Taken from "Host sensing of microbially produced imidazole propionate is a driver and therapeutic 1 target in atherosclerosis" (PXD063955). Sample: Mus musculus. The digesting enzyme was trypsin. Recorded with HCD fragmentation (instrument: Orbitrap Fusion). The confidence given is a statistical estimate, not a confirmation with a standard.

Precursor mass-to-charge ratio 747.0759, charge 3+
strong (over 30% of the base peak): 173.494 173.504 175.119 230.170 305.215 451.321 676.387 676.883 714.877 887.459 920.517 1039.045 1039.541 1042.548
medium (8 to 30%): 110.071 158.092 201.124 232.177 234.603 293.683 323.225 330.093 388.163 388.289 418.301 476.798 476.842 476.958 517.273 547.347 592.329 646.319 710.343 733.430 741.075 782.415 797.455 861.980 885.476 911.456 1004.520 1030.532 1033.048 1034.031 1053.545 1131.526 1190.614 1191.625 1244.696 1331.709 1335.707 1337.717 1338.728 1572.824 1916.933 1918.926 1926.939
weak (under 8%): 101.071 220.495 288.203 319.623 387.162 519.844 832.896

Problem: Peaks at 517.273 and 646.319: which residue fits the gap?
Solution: Subtraction gives 129.046, which matches the residue mass of glutamate (E) (129.043).

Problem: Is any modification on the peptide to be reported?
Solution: Yes: a TMTpro tag on the N-terminus, deamidation on Q2 and a TMTpro tag on K4.

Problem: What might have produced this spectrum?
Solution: [TMTpro]-LQ[Deamidated]EK[TMTpro]EDLQELNDR (0.99)

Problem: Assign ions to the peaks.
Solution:
101.071	imm(Q)
158.092	y1-NH3
175.119	y1
305.215	whole tag
387.162	y3-NH3
418.301	b1
517.273	y4
547.347	b2
646.319	y5
676.387	b3
676.883	b6²⁺
733.430	b7²⁺
741.075	precursor-H2O³⁺
782.415	y10²⁺
797.455	b8²⁺
861.980	b9²⁺
887.459	y7
911.456	y12²⁺
1033.048	b12²⁺
1131.526	y9
1335.707	b6-NH3

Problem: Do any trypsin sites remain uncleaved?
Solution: 1, C-terminal to K4.

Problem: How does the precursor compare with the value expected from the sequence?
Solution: The calculated value is m/z 747.0736, and the resulting error is +3.1 ppm.